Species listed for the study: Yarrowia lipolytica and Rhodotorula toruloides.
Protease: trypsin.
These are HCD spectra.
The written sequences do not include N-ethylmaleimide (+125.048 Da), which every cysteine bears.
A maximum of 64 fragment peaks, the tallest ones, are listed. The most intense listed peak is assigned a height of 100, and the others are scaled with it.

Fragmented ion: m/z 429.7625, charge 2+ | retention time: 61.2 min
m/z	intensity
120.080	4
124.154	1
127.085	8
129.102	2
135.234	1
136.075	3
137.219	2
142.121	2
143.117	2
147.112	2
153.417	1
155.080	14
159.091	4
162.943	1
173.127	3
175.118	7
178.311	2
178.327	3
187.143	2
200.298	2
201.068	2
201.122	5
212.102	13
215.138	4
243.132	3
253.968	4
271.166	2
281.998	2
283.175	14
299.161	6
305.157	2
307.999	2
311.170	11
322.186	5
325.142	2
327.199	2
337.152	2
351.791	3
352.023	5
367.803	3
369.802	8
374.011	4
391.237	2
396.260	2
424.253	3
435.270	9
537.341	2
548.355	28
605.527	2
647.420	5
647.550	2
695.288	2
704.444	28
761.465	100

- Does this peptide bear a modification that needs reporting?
  No modifications to list.

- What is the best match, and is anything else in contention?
  PGGVLLFR
How sure: 0.99
Also possible: none

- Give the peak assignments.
  175.118 y_1
322.186 y_2
435.270 y_3
548.355 y_4
647.420 y_5
704.444 y_6
761.465 y_7
155.080 b_2
212.102 b_3
311.170 b_4
424.253 b_5
537.341 b_6
305.157 y_2-NH3
127.085 a_2
283.175 a_4
396.260 a_5
327.199 GGVL internal
120.080 Imm-F

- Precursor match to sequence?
  The mass error is -2.2 ppm, as the calculated m/z is 429.7634.